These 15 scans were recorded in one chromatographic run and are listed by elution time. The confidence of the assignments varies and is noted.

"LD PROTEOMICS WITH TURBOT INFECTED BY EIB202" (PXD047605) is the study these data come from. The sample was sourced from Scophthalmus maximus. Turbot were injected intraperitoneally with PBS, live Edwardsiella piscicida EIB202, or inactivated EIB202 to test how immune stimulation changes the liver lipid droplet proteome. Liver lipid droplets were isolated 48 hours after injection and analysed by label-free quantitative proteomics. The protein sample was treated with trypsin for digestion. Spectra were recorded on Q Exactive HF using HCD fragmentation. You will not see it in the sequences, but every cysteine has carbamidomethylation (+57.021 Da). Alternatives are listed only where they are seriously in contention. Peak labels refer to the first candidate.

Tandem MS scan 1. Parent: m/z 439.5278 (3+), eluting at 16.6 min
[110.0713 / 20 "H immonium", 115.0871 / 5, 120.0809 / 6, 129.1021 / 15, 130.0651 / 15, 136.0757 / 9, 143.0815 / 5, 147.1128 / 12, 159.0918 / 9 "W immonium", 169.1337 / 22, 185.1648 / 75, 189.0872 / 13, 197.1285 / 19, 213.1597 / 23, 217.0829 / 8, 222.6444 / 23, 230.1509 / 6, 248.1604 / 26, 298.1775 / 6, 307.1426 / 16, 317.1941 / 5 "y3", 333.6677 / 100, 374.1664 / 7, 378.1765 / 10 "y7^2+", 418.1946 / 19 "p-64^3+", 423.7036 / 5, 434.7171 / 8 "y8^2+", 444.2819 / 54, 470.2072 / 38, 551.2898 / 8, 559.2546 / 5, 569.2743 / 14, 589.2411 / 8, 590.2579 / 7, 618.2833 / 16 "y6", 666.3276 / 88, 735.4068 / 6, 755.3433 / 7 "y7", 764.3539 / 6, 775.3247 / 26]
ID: M(ox)DWLHGEDAAR
Certainty: 90%

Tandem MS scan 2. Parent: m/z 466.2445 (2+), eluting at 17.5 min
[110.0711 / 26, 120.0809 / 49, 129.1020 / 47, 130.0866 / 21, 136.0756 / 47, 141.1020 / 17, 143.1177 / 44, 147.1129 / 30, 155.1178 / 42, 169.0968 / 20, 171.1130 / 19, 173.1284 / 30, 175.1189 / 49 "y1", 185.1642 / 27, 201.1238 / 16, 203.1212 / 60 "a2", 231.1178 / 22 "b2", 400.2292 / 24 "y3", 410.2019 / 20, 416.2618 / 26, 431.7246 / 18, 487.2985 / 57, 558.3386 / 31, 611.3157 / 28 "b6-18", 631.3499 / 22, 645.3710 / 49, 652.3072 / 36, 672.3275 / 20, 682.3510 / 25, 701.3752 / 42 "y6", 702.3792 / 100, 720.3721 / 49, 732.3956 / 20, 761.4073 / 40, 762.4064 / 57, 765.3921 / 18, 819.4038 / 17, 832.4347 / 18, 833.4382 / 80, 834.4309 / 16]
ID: VMAMVPQR
Certainty: 90%

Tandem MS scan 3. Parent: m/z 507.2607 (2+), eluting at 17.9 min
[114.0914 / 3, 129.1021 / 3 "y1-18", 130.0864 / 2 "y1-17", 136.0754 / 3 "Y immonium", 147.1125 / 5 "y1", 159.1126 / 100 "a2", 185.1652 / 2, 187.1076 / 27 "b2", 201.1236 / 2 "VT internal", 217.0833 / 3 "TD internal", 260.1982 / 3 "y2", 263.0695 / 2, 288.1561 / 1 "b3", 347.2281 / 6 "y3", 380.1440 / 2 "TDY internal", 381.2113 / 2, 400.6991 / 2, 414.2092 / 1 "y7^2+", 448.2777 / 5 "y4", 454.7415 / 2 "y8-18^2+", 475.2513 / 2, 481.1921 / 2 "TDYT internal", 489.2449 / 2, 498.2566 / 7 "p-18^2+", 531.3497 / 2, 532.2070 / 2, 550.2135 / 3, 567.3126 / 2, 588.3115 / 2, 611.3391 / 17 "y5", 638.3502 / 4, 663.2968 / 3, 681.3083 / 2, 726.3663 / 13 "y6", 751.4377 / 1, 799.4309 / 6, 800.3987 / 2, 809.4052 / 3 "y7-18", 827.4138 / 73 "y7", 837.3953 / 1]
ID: SVTDYTSLK
Certainty: 99%

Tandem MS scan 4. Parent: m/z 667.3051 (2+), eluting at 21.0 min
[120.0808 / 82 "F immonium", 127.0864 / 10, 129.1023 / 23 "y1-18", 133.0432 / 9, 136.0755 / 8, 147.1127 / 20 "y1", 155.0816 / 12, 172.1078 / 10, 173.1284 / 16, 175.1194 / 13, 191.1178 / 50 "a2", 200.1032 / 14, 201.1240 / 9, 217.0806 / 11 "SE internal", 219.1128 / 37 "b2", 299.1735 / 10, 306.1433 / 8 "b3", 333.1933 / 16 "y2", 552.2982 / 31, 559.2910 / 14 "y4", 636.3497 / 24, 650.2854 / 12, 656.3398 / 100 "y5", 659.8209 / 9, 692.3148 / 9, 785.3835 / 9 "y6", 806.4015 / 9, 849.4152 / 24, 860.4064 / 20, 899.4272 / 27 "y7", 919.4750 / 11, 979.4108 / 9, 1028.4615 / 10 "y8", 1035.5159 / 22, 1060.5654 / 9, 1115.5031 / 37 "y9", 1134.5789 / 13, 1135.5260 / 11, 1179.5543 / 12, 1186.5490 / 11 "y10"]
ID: FASENEPPEWK
Certainty: 99%
Looks chimeric with: QAVSVCTELQAK (2+), giving b2 = 200.1032, b3 = 299.1735, y7 = 849.4152, y9 = 1035.5159, y10 = 1134.5789

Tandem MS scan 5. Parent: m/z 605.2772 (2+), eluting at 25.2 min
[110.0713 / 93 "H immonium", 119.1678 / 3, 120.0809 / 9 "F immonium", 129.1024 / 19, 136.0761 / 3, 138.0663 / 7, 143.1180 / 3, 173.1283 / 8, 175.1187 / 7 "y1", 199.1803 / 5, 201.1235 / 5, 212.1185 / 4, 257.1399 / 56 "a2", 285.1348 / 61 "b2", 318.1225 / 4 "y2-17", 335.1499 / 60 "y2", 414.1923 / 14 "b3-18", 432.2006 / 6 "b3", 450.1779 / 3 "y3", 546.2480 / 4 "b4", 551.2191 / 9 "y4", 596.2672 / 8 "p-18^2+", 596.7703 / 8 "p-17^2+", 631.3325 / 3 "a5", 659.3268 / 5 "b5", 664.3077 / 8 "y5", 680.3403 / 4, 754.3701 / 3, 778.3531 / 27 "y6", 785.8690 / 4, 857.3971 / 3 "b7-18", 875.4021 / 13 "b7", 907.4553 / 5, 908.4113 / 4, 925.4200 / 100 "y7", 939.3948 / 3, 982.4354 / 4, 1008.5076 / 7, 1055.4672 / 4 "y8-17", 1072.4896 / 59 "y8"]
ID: HFFNITDCR
Certainty: 99%

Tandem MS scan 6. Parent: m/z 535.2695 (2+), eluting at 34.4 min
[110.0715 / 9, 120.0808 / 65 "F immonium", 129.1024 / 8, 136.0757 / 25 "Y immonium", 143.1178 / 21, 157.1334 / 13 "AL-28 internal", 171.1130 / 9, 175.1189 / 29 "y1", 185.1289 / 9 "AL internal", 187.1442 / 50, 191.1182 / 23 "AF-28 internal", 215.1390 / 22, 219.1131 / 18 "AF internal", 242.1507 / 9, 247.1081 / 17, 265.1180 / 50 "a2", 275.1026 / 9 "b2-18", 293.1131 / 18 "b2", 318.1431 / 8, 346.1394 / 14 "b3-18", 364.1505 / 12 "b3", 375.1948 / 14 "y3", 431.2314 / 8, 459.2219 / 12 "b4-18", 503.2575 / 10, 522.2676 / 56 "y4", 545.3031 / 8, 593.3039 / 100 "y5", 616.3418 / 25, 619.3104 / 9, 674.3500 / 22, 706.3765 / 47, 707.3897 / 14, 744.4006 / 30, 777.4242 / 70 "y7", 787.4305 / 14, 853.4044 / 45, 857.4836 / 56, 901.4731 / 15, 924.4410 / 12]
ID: EYALAFAER
Certainty: 99%

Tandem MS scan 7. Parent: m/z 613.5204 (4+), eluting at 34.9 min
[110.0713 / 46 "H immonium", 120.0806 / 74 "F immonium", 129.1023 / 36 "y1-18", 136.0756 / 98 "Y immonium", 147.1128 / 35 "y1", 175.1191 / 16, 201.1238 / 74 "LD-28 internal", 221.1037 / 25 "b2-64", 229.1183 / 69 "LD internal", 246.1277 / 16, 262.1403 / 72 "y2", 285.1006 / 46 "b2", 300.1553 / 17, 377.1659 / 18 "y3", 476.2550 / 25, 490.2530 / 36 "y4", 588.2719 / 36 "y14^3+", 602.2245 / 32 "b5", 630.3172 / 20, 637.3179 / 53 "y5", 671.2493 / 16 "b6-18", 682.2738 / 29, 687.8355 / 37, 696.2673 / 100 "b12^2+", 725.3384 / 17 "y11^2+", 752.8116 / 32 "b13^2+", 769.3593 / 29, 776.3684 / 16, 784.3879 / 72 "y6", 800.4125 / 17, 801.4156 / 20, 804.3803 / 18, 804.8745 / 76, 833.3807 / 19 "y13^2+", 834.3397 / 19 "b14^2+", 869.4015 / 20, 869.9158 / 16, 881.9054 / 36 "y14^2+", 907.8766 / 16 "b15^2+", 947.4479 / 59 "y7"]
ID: M(ox)HSTESPDTHDHIYFFLDDK
Certainty: 99%

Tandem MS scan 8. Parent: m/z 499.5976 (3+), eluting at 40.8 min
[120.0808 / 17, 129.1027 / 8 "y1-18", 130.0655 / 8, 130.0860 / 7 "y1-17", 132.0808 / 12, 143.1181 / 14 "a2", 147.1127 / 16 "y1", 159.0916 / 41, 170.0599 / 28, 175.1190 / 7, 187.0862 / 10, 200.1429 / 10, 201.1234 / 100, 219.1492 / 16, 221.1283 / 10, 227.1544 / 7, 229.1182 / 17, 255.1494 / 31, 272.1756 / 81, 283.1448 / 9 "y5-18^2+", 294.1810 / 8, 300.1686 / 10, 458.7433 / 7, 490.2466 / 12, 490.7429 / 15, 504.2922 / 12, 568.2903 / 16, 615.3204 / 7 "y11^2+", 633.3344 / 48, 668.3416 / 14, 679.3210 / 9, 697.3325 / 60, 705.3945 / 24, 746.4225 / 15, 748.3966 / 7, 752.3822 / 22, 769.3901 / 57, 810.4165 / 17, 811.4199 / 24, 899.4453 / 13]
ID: GIPSLVSM(ox)LDHPSK
Certainty: 60%
Runners-up: GSVNVISAGSMSLFK (10%); something unlisted (30%)
More than one peptide fits the precursor and some of the fragments.

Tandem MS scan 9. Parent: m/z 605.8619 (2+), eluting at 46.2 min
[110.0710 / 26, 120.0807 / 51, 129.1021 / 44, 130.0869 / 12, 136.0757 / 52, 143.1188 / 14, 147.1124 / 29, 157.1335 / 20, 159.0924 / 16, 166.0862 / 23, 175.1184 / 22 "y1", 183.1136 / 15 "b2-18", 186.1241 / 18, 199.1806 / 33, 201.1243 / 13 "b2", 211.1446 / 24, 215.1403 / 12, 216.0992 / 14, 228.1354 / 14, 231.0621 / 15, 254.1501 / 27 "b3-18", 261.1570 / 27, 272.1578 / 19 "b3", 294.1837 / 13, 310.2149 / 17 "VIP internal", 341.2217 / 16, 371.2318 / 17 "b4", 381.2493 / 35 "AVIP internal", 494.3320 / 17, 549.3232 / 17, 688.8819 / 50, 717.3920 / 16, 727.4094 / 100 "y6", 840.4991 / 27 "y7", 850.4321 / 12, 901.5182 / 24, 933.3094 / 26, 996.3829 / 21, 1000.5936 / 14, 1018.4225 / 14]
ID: VTAVIPEVNIR
Certainty: 99%

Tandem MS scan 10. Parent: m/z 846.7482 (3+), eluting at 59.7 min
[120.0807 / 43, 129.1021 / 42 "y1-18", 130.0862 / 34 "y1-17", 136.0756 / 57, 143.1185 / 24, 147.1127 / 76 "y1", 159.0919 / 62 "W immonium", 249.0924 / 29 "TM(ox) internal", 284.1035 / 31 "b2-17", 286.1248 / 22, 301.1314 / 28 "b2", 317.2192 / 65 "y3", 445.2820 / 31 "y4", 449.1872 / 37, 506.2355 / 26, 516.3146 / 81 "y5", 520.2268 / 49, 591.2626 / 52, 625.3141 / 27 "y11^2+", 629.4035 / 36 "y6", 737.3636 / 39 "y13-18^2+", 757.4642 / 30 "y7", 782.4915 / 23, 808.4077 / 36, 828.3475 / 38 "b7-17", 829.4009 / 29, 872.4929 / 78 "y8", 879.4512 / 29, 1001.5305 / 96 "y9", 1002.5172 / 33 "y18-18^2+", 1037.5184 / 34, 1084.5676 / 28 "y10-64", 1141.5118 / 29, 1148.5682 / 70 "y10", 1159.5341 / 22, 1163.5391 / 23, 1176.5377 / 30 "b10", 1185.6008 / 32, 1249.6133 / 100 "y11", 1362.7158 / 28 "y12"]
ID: WNTDNTLTTEITM(ox)EDQLAQGLK
Certainty: 90%

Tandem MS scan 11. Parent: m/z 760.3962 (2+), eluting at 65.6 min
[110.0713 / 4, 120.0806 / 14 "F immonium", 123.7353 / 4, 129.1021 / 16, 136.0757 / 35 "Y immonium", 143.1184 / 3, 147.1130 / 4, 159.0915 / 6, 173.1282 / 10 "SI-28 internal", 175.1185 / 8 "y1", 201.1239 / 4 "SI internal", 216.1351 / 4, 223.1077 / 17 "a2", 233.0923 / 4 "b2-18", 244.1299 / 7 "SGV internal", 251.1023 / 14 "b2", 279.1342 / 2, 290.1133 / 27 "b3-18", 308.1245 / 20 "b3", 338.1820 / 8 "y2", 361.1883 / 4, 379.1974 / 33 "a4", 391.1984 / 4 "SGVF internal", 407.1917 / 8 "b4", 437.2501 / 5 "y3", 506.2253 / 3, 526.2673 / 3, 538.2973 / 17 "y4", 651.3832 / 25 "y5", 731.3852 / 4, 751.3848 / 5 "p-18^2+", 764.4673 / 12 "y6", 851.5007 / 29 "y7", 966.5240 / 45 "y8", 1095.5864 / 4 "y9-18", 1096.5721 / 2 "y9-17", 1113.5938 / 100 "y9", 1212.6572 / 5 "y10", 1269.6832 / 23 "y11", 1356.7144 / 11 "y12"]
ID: YSGVFDSIITVYR
Certainty: 99%

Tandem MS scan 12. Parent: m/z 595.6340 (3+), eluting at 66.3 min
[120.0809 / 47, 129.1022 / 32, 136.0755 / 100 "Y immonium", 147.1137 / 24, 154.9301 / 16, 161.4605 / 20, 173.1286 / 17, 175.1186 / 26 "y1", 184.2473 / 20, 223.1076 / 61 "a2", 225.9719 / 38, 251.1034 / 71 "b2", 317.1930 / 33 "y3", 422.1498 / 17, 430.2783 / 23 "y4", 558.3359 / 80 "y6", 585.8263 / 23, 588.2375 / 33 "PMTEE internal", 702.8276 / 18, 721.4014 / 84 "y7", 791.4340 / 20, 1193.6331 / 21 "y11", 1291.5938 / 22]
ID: SYIPMTEEIYGAIAAR
Certainty: 90%

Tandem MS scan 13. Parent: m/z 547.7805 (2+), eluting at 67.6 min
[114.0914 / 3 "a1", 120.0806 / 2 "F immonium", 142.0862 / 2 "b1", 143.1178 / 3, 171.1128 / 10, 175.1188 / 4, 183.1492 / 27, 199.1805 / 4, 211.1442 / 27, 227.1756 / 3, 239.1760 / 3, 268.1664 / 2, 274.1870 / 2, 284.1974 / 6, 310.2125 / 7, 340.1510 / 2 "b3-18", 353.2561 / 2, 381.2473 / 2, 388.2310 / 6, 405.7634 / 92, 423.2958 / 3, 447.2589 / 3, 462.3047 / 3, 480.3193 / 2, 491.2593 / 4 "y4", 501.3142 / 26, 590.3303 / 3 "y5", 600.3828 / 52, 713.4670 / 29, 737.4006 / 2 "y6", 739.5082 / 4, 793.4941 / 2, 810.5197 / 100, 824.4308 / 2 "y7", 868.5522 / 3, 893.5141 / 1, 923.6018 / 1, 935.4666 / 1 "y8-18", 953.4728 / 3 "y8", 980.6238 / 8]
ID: (ac)-VESFVGTWK
Certainty: 90%
Looks chimeric with: LGLPLVLNVR (2+), giving b2 = 171.1128, y1 = 175.1188, y2 = 274.1870, b3 = 284.1974, b4 = 381.2473, y3 = 388.2310, y4 = 501.3142, y5 = 600.3828, y6 = 713.4670, y7 = 810.5197, y8 = 923.6018, y9 = 980.6238

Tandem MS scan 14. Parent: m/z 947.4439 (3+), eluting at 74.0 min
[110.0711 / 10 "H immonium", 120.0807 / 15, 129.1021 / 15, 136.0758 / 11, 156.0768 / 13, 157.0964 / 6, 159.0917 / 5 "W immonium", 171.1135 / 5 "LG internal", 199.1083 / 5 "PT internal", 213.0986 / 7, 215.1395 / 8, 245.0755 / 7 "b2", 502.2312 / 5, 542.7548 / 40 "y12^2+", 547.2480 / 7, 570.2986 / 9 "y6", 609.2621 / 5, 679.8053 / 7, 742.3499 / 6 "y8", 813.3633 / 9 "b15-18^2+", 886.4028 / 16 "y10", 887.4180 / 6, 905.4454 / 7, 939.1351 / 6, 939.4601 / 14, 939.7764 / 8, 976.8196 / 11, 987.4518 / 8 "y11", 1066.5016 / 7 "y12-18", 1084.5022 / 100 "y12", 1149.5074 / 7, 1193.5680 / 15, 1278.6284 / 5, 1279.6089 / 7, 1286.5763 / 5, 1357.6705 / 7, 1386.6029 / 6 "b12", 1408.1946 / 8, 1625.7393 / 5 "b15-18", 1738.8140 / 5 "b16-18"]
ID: DEAEM(ox)SAWIHSILGSIPTGSGDSPGGPR
Certainty: 90%

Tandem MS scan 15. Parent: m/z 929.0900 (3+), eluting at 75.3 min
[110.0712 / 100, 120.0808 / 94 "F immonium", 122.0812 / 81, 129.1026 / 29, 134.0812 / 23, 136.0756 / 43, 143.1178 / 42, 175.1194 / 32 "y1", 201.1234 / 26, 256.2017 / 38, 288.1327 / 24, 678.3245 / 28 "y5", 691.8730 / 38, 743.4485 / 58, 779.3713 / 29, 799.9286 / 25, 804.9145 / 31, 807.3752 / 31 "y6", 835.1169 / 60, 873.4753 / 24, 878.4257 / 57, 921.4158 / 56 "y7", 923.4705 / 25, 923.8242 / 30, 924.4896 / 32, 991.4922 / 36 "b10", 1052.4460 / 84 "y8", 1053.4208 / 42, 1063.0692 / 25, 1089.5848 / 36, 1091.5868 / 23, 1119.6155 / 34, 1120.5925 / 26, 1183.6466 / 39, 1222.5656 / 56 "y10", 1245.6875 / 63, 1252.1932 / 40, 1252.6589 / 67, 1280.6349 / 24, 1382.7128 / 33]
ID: TADTFGGIDILCNNAGIMNESTWER
Certainty: 90%